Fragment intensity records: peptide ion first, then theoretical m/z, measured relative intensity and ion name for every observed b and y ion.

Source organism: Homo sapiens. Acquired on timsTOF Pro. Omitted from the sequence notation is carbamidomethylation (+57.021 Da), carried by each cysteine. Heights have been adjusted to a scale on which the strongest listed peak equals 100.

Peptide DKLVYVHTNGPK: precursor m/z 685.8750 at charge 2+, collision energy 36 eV
m/z 244.13: 42 b2 | m/z 357.21: 73 b3 | m/z 415.23: 63 y4 | m/z 456.28: 53 b4 | m/z 516.28: 27 y5 | m/z 653.34: 64 y6 | m/z 752.40: 65 y7 | m/z 855.47: 60 b7 | m/z 915.47: 100 y8 | m/z 1014.54: 72 y9

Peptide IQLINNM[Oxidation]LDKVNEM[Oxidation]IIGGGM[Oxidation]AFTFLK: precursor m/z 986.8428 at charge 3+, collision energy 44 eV
m/z 242.15: 44 b2 | m/z 260.20: 42 y2 | m/z 355.23: 100 b3 | m/z 407.27: 38 y3 | m/z 468.32: 43 b4 | m/z 508.31: 26 y4 | m/z 522.76: 13 y10²⁺ | m/z 579.30: 33 y11²⁺ | m/z 582.36: 42 b5 | m/z 635.85: 44 y12²⁺
m/z 649.86: 24 b11²⁺ | m/z 655.38: 32 y5 | m/z 696.40: 24 b6 | m/z 706.88: 6 b12²⁺ | m/z 709.36: 42 y13²⁺ | m/z 726.42: 18 y6 | m/z 771.40: 31 b13²⁺ | m/z 830.91: 6 y15²⁺ | m/z 843.44: 21 b7 | m/z 844.92: 57 b14²⁺
m/z 873.45: 17 y7 | m/z 901.46: 22 b15²⁺ | m/z 930.48: 19 y8 | m/z 944.49: 31 y17²⁺ | m/z 956.52: 38 b8 | m/z 958.01: 20 b16²⁺ | m/z 986.52: 32 b17²⁺ | m/z 987.50: 29 y9 | m/z 1044.52: 41 y10 | m/z 1058.54: 11 y19²⁺
m/z 1071.55: 35 b9 | m/z 1117.05: 24 b20²⁺ | m/z 1132.06: 13 y20²⁺ | m/z 1157.60: 54 y11 | m/z 1189.08: 18 y21²⁺ | m/z 1199.65: 6 b10 | m/z 1246.11: 33 y22²⁺ | m/z 1270.69: 11 y12 | m/z 1302.65: 24 y23²⁺ | m/z 1359.19: 21 y24²⁺
m/z 1417.72: 23 y13 | m/z 1423.22: 12 y25²⁺ | m/z 1660.81: 23 y15

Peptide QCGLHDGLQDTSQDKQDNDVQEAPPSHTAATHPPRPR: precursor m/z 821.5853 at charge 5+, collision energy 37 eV
m/z 289.10: 27 b2 | m/z 311.69: 49 y5²⁺ | m/z 430.75: 45 y7²⁺ | m/z 459.20: 33 b4 | m/z 466.26: 31 y8²⁺ | m/z 501.78: 44 y9²⁺ | m/z 505.23: 49 b9²⁺ | m/z 552.31: 40 y10²⁺ | m/z 596.26: 36 b5 | m/z 613.27: 16 b11²⁺
m/z 620.84: 48 y11²⁺ | m/z 622.38: 37 y5 | m/z 656.78: 44 b12²⁺ | m/z 664.35: 44 y12²⁺ | m/z 712.88: 67 y13²⁺ | m/z 759.44: 6 y6 | m/z 761.41: 100 y14²⁺ | m/z 796.92: 35 y15²⁺ | m/z 860.48: 35 y7 | m/z 861.45: 50 y16²⁺
m/z 881.39: 20 b8 | m/z 925.47: 54 y17²⁺ | m/z 963.92: 16 b17²⁺ | m/z 975.01: 12 y18²⁺ | m/z 1002.56: 12 y9 | m/z 1009.45: 39 b9 | m/z 1020.94: 46 b18²⁺ | m/z 1078.45: 65 b19²⁺ | m/z 1089.54: 34 y20²⁺ | m/z 1124.48: 12 b10
m/z 1127.99: 47 b20²⁺ | m/z 1256.54: 37 b22²⁺ | m/z 1292.05: 39 b23²⁺